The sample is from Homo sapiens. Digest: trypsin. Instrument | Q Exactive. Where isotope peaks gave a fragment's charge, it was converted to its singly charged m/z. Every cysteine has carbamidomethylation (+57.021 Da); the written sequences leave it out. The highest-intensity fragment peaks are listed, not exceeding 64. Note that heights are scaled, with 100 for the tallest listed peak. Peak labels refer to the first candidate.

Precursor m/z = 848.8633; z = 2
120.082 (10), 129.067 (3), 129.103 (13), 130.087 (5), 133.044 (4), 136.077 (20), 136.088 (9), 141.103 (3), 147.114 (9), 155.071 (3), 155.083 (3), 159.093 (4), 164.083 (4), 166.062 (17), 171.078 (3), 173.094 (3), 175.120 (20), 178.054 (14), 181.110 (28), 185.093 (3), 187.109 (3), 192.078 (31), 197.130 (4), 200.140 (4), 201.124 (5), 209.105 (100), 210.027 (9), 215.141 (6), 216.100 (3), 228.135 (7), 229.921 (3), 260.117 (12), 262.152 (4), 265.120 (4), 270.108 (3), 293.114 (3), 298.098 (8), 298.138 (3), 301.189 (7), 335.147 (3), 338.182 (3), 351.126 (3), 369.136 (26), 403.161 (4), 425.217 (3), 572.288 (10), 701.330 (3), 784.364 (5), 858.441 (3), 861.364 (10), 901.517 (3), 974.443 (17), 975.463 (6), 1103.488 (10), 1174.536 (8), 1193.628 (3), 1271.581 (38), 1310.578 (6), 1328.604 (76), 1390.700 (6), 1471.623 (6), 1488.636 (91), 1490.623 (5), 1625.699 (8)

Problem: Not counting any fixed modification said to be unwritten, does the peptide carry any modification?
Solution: No, none.

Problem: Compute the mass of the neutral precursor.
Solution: That works out to 1695.712 Da: (m/z − 1.00728) × 2.

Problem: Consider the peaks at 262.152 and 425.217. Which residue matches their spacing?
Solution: A residue mass of 163.063, that of tyrosine (Y), matches the observed gap of 163.065.

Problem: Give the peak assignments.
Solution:
209.105,b2
1488.636,y12
1328.604,y11
1271.581,y10
181.110,a2
369.136,b3
175.120,y1
136.077,imm Y
974.443,y7
1103.488,y8
120.082,imm F
572.288,y4
861.364,y6
298.098,int(HC)
1174.536,y9
1625.699,y13
133.044,imm C(cam)
262.152,y2
425.217,y3
155.083,int(GP)
701.330,y5
351.126,b3-H2O

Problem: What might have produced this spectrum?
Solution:
1. AHCGPAELCEFYSR, 0.99

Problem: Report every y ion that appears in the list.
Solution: y1, y2, y3, y4, y5, y6, y7, y8, y9, y10, y11, y12 and y13.

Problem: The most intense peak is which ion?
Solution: What appears at m/z 209.105 is b2, namely the first 2 residues (AH), charge 1+.